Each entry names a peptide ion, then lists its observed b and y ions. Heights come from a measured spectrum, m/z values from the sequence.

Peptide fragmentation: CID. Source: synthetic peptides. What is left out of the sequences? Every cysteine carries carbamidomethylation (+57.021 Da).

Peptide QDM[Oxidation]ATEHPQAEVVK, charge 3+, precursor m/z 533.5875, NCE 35
* (244.09 1%) b2
* (246.18 1%) y2
* (345.25 3%) y3
* (385.72 47%) y7²⁺
* (454.25 10%) y8²⁺
* (518.77 23%) y9²⁺
* (527.72 100%) b9²⁺
* (545.33 3%) y5
* (569.30 41%) y10²⁺
* (604.82 44%) y11²⁺
* (627.76 2%) b11²⁺
* (673.39 2%) y6
* (677.29 3%) b12²⁺
* (678.33 11%) y12²⁺
* (726.82 3%) b13²⁺
* (735.85 5%) y13²⁺
* (770.44 16%) y7
* (829.31 2%) b7

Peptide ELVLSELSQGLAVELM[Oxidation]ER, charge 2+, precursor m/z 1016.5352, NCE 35
* (304.16 1%) y2
* (342.20 1%) b3
* (451.20 13%) y3
* (455.29 2%) b4
* (542.32 2%) b5
* (564.28 24%) y4
* (671.36 7%) b6
* (693.32 100%) y5
* (784.45 12%) b7
* (792.39 46%) y6
* (845.94 4%) y15²⁺
* (863.43 57%) y7
* (871.48 6%) b8
* (895.47 2%) y16²⁺
* (976.51 14%) y8
* (999.54 19%) b9
* (1033.53 45%) y9
* (1056.56 11%) b10
* (1161.59 16%) y10
* (1169.64 22%) b11
* (1240.68 20%) b12
* (1248.63 28%) y11
* (1339.75 37%) b13
* (1361.71 8%) y12
* (1468.79 10%) b14
* (1490.75 4%) y13
* (1577.78 5%) y14
* (1581.87 6%) b15
* (1728.91 2%) b16

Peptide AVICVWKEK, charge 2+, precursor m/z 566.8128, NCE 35
* (171.11 4%) b2
* (276.16 5%) y2
* (284.20 4%) b3
* (404.25 8%) y3
* (425.22 11%) y6²⁺
* (444.23 5%) b4
* (481.76 100%) y7²⁺
* (531.29 12%) y8²⁺
* (543.30 7%) b5
* (590.33 23%) y4
* (689.40 23%) y5
* (729.38 5%) b6
* (849.43 41%) y6
* (857.47 1%) b7
* (962.51 29%) y7
* (986.51 8%) b8

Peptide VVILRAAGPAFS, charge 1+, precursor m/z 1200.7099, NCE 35
* (421.21 2%) y4
* (425.31 2%) b4
* (478.23 3%) y5
* (581.41 34%) b5
* (620.30 3%) y7
* (652.45 9%) b6
* (723.49 15%) b7
* (776.40 8%) y8
* (780.51 17%) b8
* (877.56 5%) b9
* (889.49 11%) y9
* (948.60 21%) b10
* (1002.57 7%) y10
* (1095.67 100%) b11
* (1101.64 1%) y11

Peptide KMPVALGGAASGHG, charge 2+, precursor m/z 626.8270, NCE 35
* (213.10 2%) y2
* (260.14 11%) b2
* (270.12 2%) y3
* (357.15 4%) y4
* (399.20 2%) y10²⁺
* (428.19 4%) y5
* (456.26 5%) b4
* (497.26 55%) y12²⁺
* (499.23 3%) y6
* (520.78 2%) b12²⁺
* (527.30 4%) b5
* (556.25 11%) y7
* (562.78 52%) y13²⁺
* (589.31 30%) b13²⁺
* (613.27 39%) y8
* (640.39 7%) b6
* (697.41 5%) b7
* (726.35 16%) y9
* (754.43 1%) b8
* (797.39 24%) y10
* (825.47 3%) b9
* (896.50 9%) b10
* (983.53 2%) b11
* (993.51 100%) y12
* (1040.56 7%) b12
* (1124.55 13%) y13

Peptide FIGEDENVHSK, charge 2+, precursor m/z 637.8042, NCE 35
* (234.14 9%) y2
* (261.16 16%) b2
* (318.18 5%) b3
* (371.20 13%) y3
* (414.70 3%) y7²⁺
* (447.22 5%) b4
* (470.27 6%) y4
* (479.22 3%) y8²⁺
* (507.73 58%) y9²⁺
* (521.24 1%) b9²⁺
* (562.25 6%) b5
* (564.75 20%) b10²⁺
* (584.32 16%) y5
* (691.29 3%) b6
* (713.36 13%) y6
* (805.34 3%) b7
* (828.38 24%) y7
* (904.40 8%) b8
* (957.43 6%) y8
* (1014.45 100%) y9
* (1041.46 15%) b9
* (1127.53 4%) y10
* (1128.50 8%) b10

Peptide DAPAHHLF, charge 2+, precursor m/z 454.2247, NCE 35
* (166.09 4%) y1
* (187.07 3%) b2
* (279.17 7%) y2
* (284.12 1%) b3
* (361.19 100%) y6²⁺
* (371.69 18%) b7²⁺
* (396.71 24%) y7²⁺
* (416.23 2%) y3
* (553.29 3%) y4
* (624.33 3%) y5
* (629.28 5%) b6
* (721.38 11%) y6
* (742.36 3%) b7

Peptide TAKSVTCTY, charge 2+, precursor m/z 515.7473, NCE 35
* (173.09 12%) b2
* (182.08 38%) y1
* (283.13 42%) y2
* (301.19 11%) b3
* (374.69 3%) b7²⁺
* (388.22 4%) b4
* (425.21 42%) b8²⁺
* (429.70 4%) y7²⁺
* (443.16 38%) y3
* (487.29 75%) b5
* (544.21 62%) y4
* (588.34 40%) b6
* (643.28 3%) y5
* (730.31 27%) y6
* (748.37 55%) b7
* (849.41 100%) b8
* (858.40 48%) y7
* (929.44 2%) y8

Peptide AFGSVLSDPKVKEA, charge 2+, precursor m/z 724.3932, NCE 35
* (276.13 1%) b3
* (347.19 7%) y3
* (363.17 2%) b4
* (446.26 4%) y4
* (462.23 4%) b5
* (543.31 3%) y10²⁺
* (574.36 2%) y5
* (575.32 6%) b6
* (586.83 3%) y11²⁺
* (615.35 17%) b12²⁺
* (662.35 15%) b7
* (671.41 100%) y6
* (679.87 23%) b13²⁺
* (688.87 6%) y13²⁺
* (777.38 22%) b8
* (786.44 7%) y7
* (873.47 19%) y8
* (874.43 8%) b9
* (986.55 28%) y9
* (1002.53 3%) b10
* (1085.62 5%) y10
* (1101.59 16%) b11
* (1229.67 9%) y12

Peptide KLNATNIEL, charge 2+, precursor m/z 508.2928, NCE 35
* (242.19 2%) b2
* (261.14 15%) y2
* (356.23 6%) b3
* (374.23 5%) y3
* (378.22 12%) b7²⁺
* (427.27 10%) b4
* (442.75 100%) b8²⁺
* (488.27 5%) y4
* (528.31 7%) b5
* (589.32 6%) y5
* (642.36 15%) b6
* (660.36 3%) y6
* (755.44 66%) b7
* (774.40 2%) y7
* (884.48 77%) b8

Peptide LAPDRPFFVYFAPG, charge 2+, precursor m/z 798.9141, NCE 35
* (522.29 1%) b9²⁺
* (553.31 3%) b5
* (554.26 7%) y5
* (603.82 4%) b10²⁺
* (650.36 3%) b6
* (653.33 4%) y6
* (677.35 28%) b11²⁺
* (706.85 17%) y12²⁺
* (712.87 100%) b12²⁺
* (742.37 7%) y13²⁺
* (761.40 19%) b13²⁺
* (944.50 3%) b8
* (1043.57 12%) b9
* (1044.52 7%) y9
* (1206.63 7%) b10
* (1353.70 10%) b11
* (1424.74 59%) b12